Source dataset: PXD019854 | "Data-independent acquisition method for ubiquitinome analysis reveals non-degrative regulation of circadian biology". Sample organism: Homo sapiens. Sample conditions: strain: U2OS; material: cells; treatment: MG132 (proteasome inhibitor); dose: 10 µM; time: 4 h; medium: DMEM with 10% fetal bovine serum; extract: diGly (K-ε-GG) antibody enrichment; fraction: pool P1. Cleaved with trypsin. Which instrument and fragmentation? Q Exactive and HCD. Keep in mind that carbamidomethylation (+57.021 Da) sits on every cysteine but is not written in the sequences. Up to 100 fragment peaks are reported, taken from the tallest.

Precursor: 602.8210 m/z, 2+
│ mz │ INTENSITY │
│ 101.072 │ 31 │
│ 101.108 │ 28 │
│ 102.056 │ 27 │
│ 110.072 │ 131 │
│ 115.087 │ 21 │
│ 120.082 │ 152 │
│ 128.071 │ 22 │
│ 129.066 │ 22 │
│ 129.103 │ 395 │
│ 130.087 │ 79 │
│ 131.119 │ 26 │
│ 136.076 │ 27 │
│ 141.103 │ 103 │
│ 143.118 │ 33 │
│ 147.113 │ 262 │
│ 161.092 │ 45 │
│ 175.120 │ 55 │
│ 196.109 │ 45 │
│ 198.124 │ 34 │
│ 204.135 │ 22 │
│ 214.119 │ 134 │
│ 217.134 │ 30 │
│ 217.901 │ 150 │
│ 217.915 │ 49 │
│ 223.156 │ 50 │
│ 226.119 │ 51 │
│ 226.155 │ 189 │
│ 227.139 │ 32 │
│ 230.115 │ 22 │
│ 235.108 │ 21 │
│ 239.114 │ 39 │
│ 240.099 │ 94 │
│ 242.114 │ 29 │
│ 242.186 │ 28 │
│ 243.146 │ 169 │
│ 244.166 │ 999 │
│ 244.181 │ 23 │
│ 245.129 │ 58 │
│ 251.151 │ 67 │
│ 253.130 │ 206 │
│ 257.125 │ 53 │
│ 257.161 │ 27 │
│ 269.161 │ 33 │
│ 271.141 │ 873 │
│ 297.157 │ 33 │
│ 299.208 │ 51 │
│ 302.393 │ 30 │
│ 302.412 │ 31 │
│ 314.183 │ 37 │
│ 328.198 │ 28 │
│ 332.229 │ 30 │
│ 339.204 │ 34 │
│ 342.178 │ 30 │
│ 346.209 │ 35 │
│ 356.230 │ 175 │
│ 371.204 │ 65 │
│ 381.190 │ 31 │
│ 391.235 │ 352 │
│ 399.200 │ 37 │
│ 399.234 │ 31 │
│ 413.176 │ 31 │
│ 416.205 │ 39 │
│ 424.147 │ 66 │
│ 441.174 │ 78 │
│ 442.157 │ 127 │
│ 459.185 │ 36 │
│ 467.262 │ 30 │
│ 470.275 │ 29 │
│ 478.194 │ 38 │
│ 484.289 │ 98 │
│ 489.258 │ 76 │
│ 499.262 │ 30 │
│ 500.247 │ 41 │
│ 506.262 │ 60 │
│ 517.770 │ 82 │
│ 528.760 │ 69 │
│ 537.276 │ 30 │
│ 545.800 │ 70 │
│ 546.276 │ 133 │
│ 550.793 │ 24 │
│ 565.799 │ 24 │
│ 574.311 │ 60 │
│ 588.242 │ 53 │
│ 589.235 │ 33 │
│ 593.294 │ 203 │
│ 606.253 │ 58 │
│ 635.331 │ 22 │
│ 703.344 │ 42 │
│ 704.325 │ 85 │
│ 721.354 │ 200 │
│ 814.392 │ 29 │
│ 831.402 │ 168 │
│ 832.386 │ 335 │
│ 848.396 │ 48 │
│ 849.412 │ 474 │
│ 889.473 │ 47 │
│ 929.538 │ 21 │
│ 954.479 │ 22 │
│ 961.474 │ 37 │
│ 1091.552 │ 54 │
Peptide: LK[GG]QQSDFPK
Assignment confidence: 99%
Molecular formula: C53H85N15O17; Precursor error: +2.2 ppm; Share of listed intensity explained: 55%; Organism: Homo sapiens; Precursor neutral mass: 1203.627 Da; Order not fixed by the main ion series: none
Peak assignments:
- y1+ +K, 147.113
- y2+ +P, 244.166
- y3+ +F, 391.235
- y4+ +D, 506.262
- y5+ +S, 593.294
- y6+ +Q, 721.354
- y7+ +Q, 849.412
- y8+ +K[GG], 1091.552
- y8++, 546.276
- b2+ +LK[GG], 356.230
- b3+ +Q, 484.289
- b7+, 961.474
- y1-H2O+, 129.103
- y1-NH3+, 130.087
- y2-H2O+, 226.155
- y2-NH3+, 227.139
- y6-H2O+, 703.344
- y6-NH3+, 704.325
- y7-H2O+, 831.402
- y7-NH3+, 832.386
- y7-H2O++, 416.205
- y8-H2O++, 537.276
- b2-NH3+, 339.204
- b3-NH3+, 467.262
- internal FP-CO, 217.134
- internal FP, 245.129
- internal QQ, 257.125
- internal K[GG]Q, 371.204
- internal QQSD, 459.185
- internal QSDF, 478.194
- internal K[GG]QQ, 499.262
- immonium Q, 101.072
- immonium K, 101.108
- immonium F, 120.082